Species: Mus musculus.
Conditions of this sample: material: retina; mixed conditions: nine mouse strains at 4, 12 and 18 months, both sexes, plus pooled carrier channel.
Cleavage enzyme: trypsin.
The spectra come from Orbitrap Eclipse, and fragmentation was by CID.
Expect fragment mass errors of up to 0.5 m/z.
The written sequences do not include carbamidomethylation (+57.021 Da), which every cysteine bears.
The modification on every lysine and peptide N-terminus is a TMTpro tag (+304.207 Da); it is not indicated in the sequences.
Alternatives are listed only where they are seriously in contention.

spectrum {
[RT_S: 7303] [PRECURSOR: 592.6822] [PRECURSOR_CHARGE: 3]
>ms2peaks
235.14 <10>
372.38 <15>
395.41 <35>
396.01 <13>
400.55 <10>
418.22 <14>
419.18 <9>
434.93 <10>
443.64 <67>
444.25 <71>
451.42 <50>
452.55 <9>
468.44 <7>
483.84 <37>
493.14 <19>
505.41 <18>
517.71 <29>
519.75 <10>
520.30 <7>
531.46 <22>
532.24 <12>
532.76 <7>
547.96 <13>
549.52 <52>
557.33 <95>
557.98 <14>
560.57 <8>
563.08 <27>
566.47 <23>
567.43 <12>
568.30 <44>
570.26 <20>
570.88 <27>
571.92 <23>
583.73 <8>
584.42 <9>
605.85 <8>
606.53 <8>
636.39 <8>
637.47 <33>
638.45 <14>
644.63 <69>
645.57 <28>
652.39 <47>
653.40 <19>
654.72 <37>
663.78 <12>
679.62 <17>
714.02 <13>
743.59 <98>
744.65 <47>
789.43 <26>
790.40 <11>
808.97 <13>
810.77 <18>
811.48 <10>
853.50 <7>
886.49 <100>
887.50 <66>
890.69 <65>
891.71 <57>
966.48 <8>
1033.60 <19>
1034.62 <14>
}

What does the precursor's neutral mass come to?
Evaluating 3 × (m/z − 1.00728) gives 1775.025 Da.

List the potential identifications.
LLIVFPHFCLGR
Match confidence: almost certain
Other contenders: none found

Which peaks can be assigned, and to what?
395.41,y6²⁺
418.22,b1
443.64,y7²⁺
505.41,y4
531.46,b2
563.08,b7²⁺
636.39,b8²⁺
644.63,b3
645.57,b3 M+1
652.39,y5
653.40,y5 M+1
743.59,b4
744.65,b4 M+1
789.43,y6
790.40,y6 M+1
886.49,y7
887.50,y7 M+1
890.69,b5
1033.60,y8
1034.62,y8 M+1

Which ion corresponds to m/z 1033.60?
Peak at m/z 1033.60, assigned y8: the last 8 residues (FPHFCLGR), charge 1+.

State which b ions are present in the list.
b1, b2, b3, b4, b5, b7 and b8.

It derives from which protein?
Retinal-specific phospholipid-transporting ATPase ABCA4 (Abca4, O35600), residues 1831 to 1842.

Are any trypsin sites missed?
Count: 0.